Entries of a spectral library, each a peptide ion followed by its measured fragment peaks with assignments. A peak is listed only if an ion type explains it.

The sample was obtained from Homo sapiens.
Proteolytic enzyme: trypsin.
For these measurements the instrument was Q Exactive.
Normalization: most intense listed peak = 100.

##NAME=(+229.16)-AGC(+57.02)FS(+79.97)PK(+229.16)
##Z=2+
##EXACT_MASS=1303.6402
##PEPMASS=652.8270
120.080 : 4% <imm F>, 230.170 : 100% <intact tag>, 273.212 : 13% <a1+>,
301.207 : 18% <b1+>, 358.228 : 14% <b2+>, 376.275 : 18% <y1+>,
455.319 : 2% <y2-H2O+>, 473.327 : 63% <y2+>, 490.264 : 19% <a3+>,
518.259 : 25% <b3+>, 542.350 : 5% <y3-H3PO4+>, 603.837 : 43% <parent-H3PO4++>,
637.331 : 20% <a4+>, 665.327 : 14% <b4+>, 689.419 : 6% <y4-H3PO4+>,
734.347 : 29% <b5-H3PO4+>, 831.403 : 3% <b6-H3PO4+>, 906.468 : 8% <y6-H3PO4+>
$$$$
Conf.: 99%

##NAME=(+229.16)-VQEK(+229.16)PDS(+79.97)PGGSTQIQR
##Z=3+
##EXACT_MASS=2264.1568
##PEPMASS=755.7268
112.087 : 4% <imm R-NH3>, 158.092 : 5% <y1-NH3+>, 175.119 : 27% <y1+>,
212.102 : 3% <int PGG>, 230.113 : 4% <int TQ>, 230.170 : 100% <intact tag>,
286.150 : 7% <y2-NH3+>, 301.243 : 22% <a1+>, 303.177 : 5% <y2+>,
329.238 : 25% <b1+>, 429.301 : 4% <a2+>, 457.296 : 17% <b2+>,
472.301 : 24% <b4++>, 528.240 : 4% <int PGGSTQ>, 544.319 : 4% <y4+>,
558.344 : 8% <a3+>, 578.341 : 36% <b6++>, 586.339 : 21% <b3+>,
612.852 : 23% <b7-H3PO4++>, 615.365 : 4% <int QEK(+229.16)>, 718.399 : 4% <b10-H3PO4++>,
723.065 : 10% <parent-H3PO4+++>, 723.399 : 24% <parent-H3PO4+++ isotope>, 789.419 : 6% <y7+>,
791.428 : 4% <y13-H3PO4++>, 846.439 : 7% <y8+>, 925.484 : 5% <y9-H2O+>,
926.471 : 5% <y9-NH3+>, 943.494 : 45% <y9+>, 1012.514 : 14% <y10-H3PO4+>,
1224.592 : 14% <y12-H3PO4+>
$$$$
Conf.: 99%

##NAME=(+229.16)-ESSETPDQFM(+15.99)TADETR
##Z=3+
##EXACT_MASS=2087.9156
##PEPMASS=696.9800
112.087 : 11% <imm R-NH3>, 120.081 : 62% <imm F>, 158.092 : 25% <y1-NH3+>,
175.119 : 82% <y1+>, 185.092 : 20% <int PD-CO>, 213.087 : 34% <int PD>,
230.170 : 81% <intact tag>, 245.076 : 9% <int DE>, 259.140 : 15% <y2-NH3+>,
276.166 : 52% <y2+>, 331.218 : 21% <a1+>, 341.145 : 19% <int PDQ>,
359.213 : 30% <b1+>, 405.209 : 31% <y3+>, 446.244 : 22% <b2+>,
505.283 : 14% <a3+>, 520.236 : 19% <y4+>, 533.277 : 28% <b3+>,
591.273 : 24% <y5+>, 634.325 : 32% <a4+>, 662.318 : 100% <b4+>,
692.320 : 33% <y6+>, 735.371 : 33% <a5+>, 745.356 : 15% <b5-H2O+>,
763.366 : 56% <b5+>, 775.358 : 44% <y7-CH4SO+>, 922.424 : 23% <y8-CH4SO+>,
975.448 : 16% <b7+>
$$$$
Conf.: 99%

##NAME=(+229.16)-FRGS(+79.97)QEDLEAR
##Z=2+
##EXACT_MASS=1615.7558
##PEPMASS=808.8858
112.087 : 24% <imm R-NH3>, 158.092 : 18% <y1-NH3+>, 175.119 : 84% <y1+>,
215.139 : 10% <int LE-CO>, 229.130 : 20% <y2-NH3+>, 230.170 : 76% <intact tag>,
243.134 : 7% <int LE>, 246.156 : 100% <y2+>, 349.244 : 7% <a1+>,
377.239 : 11% <b1+>, 488.283 : 61% <y4+>, 516.259 : 25% <b7-H3PO4++>,
533.340 : 16% <b2+>, 573.335 : 8% <b3-NH3+>, 603.308 : 19% <y5+>,
637.323 : 16% <b9-H3PO4++>, 659.384 : 15% <b4-H3PO4+>, 759.895 : 82% <parent-H3PO4++>,
860.412 : 13% <y7+>, 916.483 : 6% <b6-H3PO4+>, 929.433 : 9% <y8-H3PO4+>,
986.453 : 17% <y9-H3PO4+>, 1031.507 : 41% <b7-H3PO4+>, 1273.639 : 20% <b9-H3PO4+>
$$$$
Conf.: 99%